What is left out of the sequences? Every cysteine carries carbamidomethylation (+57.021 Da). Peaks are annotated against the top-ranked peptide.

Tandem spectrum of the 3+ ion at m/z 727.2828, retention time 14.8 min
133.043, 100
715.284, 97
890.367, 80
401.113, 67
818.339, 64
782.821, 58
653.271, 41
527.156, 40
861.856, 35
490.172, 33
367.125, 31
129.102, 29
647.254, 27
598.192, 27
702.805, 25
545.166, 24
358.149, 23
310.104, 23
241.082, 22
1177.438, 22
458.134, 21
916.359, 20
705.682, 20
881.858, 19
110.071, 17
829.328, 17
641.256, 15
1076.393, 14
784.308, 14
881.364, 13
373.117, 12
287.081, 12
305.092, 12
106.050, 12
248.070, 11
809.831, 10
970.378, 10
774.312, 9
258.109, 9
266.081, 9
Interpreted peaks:
- y1, 106.050
- imm. H, 110.071
- imm. C(cam), 133.043
- b2, 241.082
- y2-H2O, 248.070
- y2, 266.081
- int(CGS-H2O), 287.081
- int(CGS), 305.092
- y6^2, 358.149
- a3, 373.117
- b3, 401.113
- b4, 458.134
- y4, 490.172
- b5-H2O, 527.156
- b5, 545.166
- b6-H2O, 598.192
- y17^3, 647.254
- y11^2, 653.271
- y12^2, 702.805
- y6, 715.284
- y13-NH3^2, 774.312
- y13^2, 782.821
- y14-NH3^2, 809.831
- y14^2, 818.339
- y7, 829.328
- y15^2, 861.856
- y16-H2O^2, 881.364
- y16-NH3^2, 881.858
- y16^2, 890.367
- y8, 916.359
- y17^2, 970.378
- y9, 1076.393
- y10, 1177.438
Top hit: [-17.0265]-QECGSACVKTCSNPQHSCS
P(correct): 99%
Mods: cyclisation to pyroglutamate on the N-terminus
Monoisotopic mass: 2178.8187 Da
Mass error: +3.6 ppm
Intensity explained: 88%
Backbone bonds with an ion: 15 of 18
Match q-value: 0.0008
From protein: Mucin-6 (MUC6, Q6W4X9)
Location: 309-327
Organism: Homo sapiens

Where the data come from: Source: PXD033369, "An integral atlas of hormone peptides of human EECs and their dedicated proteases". The biological source of the sample is Homo sapiens. Recorded for this sample: genotype: wild type. Keep in mind that nobody digested this sample with a protease before measuring it. Data acquired on Orbitrap Exploris 480.